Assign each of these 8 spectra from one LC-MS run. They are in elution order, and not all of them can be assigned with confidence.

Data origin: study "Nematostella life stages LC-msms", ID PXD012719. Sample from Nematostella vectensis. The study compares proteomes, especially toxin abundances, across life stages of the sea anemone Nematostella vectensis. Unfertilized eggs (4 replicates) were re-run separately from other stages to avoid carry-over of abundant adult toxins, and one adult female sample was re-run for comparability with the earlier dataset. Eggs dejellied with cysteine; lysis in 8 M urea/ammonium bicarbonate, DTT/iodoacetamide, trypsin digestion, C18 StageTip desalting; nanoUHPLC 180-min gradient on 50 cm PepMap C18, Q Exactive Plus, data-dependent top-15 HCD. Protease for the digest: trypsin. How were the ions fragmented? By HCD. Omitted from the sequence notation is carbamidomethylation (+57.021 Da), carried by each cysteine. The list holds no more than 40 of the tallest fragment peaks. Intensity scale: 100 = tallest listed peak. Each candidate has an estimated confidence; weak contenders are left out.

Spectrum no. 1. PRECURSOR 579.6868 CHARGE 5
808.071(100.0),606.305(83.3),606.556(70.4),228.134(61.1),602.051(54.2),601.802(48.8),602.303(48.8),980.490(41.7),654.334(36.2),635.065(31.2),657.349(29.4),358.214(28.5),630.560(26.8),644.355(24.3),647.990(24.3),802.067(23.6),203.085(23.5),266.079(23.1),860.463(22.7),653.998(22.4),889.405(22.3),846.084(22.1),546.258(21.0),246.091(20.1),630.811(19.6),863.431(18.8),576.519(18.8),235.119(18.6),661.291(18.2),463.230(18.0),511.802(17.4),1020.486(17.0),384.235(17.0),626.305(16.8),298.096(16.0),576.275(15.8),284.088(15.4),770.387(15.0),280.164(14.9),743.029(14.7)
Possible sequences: none found

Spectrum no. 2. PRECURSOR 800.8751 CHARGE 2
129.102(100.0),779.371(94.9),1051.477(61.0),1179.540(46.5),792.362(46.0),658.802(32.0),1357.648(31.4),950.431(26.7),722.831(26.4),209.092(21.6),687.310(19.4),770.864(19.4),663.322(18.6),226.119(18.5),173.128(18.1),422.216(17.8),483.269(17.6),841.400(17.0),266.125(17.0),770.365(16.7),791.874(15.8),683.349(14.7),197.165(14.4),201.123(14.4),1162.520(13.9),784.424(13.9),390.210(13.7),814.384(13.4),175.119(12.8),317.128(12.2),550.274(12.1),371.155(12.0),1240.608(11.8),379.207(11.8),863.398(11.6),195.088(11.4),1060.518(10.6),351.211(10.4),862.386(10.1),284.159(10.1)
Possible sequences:
1) (+43.01)-LAGHQTSAESWGTGR - high
Precursor error: -2.1 ppm; Matched intensity: 55%; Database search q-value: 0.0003; Stretches of unproven order: S10-W11, G12-G14
Annotated peaks:
ion	m/z
a1	129.102
y1	175.119
internal GH	195.088
internal HQ	266.125
y4	390.210
b4	422.216
b5	550.274
y12^2+	658.802
y6	663.322
y13^2+	687.310
y14^2+	722.831
parent-H2O^2+	791.874
y7	792.362
y8	863.398
y9	950.431
y10	1051.477
y11-NH3	1162.520
y11	1179.540

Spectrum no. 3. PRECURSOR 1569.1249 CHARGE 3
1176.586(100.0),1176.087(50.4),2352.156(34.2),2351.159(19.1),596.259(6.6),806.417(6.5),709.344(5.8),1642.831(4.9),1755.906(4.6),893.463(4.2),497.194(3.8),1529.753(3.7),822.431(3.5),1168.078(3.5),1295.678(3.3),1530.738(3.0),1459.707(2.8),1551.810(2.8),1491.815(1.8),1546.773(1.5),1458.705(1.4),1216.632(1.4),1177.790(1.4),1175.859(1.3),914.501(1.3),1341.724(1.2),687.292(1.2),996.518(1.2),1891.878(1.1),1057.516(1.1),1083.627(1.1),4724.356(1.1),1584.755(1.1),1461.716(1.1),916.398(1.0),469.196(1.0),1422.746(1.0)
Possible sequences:
1) LIESQETFDLLVNNAGFAIFESFLEIKPESFDRM(+15.99)HETNVR with an M+3 precursor - very low
2) QKTLCPTWDQTLIFHVDLFDSLENIQRNPPTVVM(+15.99)ELFDK with an M+1 precursor - very low
More than one peptide fits the precursor and some of the fragments.
Annotated peaks, assuming the first:
ion	m/z
y19^2+	1176.087
b10	1176.586
parent-CH4SO^3+	1546.773
y19	2351.159
b21	2352.156

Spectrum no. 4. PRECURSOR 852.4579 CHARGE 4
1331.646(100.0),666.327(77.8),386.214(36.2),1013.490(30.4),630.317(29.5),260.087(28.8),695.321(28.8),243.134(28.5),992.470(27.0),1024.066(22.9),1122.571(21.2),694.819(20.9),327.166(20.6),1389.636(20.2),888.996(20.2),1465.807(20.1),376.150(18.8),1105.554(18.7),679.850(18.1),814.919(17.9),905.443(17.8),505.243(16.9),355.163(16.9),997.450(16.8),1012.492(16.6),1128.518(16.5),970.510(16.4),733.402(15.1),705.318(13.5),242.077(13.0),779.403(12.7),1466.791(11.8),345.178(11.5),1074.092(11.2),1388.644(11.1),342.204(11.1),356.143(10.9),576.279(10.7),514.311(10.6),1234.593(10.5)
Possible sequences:
1) KGHAAGGPFDAIHVGAAAPTLPEELLEQLKPGGR with an M+2 precursor - high
Matched intensity: 38%; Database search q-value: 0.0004; Stretches of unproven order: K1-A11, G15-A17, P19-L21, P22-L29, P31-R34
Annotated peaks:
ion	m/z
internal PEE	356.143
y4	386.214
b11^2+	505.243
y5	514.311
b13^2+	630.317
b14^2+	679.850
y13^2+	733.402
b17^2+	779.403
b18^2+	814.919
y16^2+	888.996
b20-NH3^2+	905.443
b21^2+	970.510
b11-NH3	992.470
y20^2+	1024.066
b12-NH3	1105.554
b12	1122.571
y13	1465.807

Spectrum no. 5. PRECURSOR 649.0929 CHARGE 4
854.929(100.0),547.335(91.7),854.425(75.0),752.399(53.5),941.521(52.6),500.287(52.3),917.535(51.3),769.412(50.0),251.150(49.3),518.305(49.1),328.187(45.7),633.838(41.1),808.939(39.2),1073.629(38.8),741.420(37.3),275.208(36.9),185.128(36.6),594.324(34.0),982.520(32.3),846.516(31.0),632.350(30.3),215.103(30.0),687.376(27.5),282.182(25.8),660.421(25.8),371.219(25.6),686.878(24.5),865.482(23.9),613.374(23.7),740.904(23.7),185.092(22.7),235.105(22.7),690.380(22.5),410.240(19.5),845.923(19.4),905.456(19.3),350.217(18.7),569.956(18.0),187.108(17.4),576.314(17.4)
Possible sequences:
1) IAFPAIQAAPSFSNSFPHIFGDKK with an M+3 precursor - high
Matched intensity: 38%; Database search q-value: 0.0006; Stretches of unproven order: I1-A2, F3-A5, Q7-A9, P10-F16, P17-I19, F20-D22
Annotated peaks:
ion	m/z
b2	185.128
y3-NH3^2+	187.108
y2	275.208
internal PAI	282.182
internal PAIQ	410.240
b5	500.287
y15^3+	569.956
y5-H2O	576.314
y5	594.324
b6	613.374
y6-NH3	690.380
y15-NH3^2+	845.923
y15^2+	854.425
y15^2+ iso1	854.929
y8	941.521

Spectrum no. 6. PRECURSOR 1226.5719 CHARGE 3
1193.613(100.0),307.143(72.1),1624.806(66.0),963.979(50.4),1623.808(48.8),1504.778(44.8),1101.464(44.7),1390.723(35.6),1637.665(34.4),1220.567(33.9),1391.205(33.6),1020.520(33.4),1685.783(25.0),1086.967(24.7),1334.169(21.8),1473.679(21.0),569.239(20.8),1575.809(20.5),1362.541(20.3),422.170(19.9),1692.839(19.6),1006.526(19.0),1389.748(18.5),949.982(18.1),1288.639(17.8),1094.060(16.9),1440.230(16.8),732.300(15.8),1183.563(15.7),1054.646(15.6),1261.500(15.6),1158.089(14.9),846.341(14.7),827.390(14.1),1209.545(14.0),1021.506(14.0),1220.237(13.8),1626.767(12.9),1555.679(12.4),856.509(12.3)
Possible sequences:
1) RPYGVGLLVVGYDDMGPHIFQTCPSANYFDCK with an M+1 precursor - very high
Matched intensity: 54%; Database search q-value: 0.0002; Stretches of unproven order: R1-L8, G11-D13, M15-G16, P17-H18, P24-A26, C31-K32
Annotated peaks:
ion	m/z
y2	307.143
y3	422.170
y4	569.239
y5	732.300
y6	846.341
b8	856.509
b18^2+	963.979
b19^2+	1020.520
b10	1054.646
y18^2+	1086.967
b20^2+	1094.060
y9	1101.464
b21^2+	1158.089
parent-H2O^3+	1220.237
parent-NH3^3+	1220.567
y10	1261.500
y11	1362.541
b13	1389.748
b14	1504.778
y13	1637.665
b30^2+	1685.783
b16	1692.839

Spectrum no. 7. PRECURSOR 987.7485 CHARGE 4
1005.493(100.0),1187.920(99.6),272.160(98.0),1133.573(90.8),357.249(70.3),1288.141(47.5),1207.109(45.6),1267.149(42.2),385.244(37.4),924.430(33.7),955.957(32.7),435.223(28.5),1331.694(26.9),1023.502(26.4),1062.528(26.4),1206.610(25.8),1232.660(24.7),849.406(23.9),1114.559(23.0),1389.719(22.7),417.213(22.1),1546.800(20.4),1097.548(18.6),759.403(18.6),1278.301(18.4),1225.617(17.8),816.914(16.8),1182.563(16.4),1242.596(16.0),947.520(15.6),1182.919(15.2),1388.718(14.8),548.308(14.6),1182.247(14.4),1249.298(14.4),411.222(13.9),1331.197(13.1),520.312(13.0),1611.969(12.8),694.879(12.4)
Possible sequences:
1) LSAIYGGTYMLDKPIEAIVYDDEGVVKGVTSQGETAR with an M+2 precursor - very high
Matched intensity: 64%; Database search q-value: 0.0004; Stretches of unproven order: G7-L11, P14-E16, A17-V19, Y20-D21, G24-V25, V26-K27, G28-V29, T30-R37
Annotated peaks:
ion	m/z
b3	272.160
a4	357.249
b4	385.244
internal PIEA	411.222
internal SAIY	435.223
a5	520.312
b5	548.308
y14^2+	694.879
y15^2+	759.403
y16^2+	816.914
y8	849.406
y18^2+	955.957
y10	1005.493
y21^2+	1097.548
y31^3+	1114.559
y33^3+	1187.920
y34^3+	1225.617
y12	1232.660
y35^3+	1249.298
y24^2+	1267.149
y36^3+	1278.301
y25^2+	1331.197
y25^2+ iso1	1331.694
y26^2+	1388.718

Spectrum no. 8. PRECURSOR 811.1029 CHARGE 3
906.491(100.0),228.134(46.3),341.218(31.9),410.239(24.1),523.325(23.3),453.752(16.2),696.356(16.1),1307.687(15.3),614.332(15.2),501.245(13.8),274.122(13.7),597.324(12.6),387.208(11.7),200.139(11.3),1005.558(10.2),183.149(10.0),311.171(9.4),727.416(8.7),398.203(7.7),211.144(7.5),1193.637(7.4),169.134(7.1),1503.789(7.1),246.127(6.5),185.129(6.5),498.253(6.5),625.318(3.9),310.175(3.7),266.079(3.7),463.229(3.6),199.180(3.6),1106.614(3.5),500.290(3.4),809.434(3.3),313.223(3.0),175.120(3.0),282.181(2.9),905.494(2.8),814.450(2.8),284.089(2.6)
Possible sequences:
1) (+43.01)-AIICIISNPVNSTVPIASEVYK - high
Precursor error: +1.7 ppm; Matched intensity: 85%; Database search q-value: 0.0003; Stretches of unproven order: A1-I2, P9-V10, S18-V20, Y21-K22
Annotated peaks:
ion	m/z
internal PI-CO	183.149
internal IA	185.129
a2	200.139
internal PI	211.144
b2	228.134
internal IC-CO	246.127
internal IC	274.122
internal PIA	282.181
y2	310.175
internal NPV	311.171
a3	313.223
b3	341.218
internal IIC	387.208
internal SNPV	398.203
y8^2+	453.752
internal PIASE	498.253
internal IICI	500.290
b4	501.245
y11^2+	597.324
b5	614.332
y5	625.318
y6	696.356
b6	727.416
y7	809.434
b7	814.450
y8	906.491
y9	1005.558
y10	1106.614
y11	1193.637
y12	1307.687
y14	1503.789